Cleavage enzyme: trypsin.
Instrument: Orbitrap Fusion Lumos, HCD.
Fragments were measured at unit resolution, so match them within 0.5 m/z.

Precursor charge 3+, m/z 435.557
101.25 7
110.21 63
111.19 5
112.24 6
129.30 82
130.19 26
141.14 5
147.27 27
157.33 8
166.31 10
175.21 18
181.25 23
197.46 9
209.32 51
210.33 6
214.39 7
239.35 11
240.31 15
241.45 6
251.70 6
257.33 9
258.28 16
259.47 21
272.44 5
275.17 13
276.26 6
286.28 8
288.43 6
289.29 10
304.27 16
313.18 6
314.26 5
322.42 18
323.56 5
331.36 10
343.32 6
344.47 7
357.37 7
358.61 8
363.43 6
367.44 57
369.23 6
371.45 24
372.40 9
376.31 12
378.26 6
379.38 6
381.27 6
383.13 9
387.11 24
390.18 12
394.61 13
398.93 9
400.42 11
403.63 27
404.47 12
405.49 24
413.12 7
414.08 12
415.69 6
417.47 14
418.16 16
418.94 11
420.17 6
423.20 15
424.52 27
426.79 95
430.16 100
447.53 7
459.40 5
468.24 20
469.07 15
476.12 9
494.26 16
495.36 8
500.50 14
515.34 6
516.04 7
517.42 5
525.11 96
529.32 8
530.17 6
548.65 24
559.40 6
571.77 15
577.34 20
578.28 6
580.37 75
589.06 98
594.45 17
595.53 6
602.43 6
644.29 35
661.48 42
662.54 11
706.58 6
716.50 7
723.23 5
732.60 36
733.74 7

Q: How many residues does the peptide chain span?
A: 11 residues.

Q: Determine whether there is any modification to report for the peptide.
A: No, none to report.

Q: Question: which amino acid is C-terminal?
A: That is arginine (R).

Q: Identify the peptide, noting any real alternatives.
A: KQLSDSEGERR
Confidence: 99%

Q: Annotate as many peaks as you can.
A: b2^2 (129.30), y2^2 (166.31), y1 (175.21), b2 (257.33), y2 (331.36), y6^2 (367.44), b7^2 (394.61), b8^2 (423.20), y8^2 (468.24), y4 (517.42), y9^2 (525.11), y10^2 (589.06)

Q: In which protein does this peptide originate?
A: Rootletin (Crocc, Q8CJ40), residues 555 to 565.

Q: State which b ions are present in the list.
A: b2, b7 and b8.